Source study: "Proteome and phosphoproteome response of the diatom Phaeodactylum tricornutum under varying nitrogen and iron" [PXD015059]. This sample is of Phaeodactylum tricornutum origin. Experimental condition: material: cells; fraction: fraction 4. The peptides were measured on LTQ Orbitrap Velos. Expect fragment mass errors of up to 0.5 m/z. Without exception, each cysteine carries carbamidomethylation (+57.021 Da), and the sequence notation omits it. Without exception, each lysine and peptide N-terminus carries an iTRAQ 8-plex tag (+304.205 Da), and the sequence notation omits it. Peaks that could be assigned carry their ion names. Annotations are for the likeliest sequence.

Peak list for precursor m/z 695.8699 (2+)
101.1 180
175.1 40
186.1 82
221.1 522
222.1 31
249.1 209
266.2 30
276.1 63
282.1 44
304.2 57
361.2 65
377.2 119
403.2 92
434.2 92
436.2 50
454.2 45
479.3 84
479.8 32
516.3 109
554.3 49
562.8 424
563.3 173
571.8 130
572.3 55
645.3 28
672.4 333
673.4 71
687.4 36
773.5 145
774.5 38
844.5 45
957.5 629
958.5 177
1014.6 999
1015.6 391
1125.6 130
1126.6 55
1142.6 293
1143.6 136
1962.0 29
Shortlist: unknown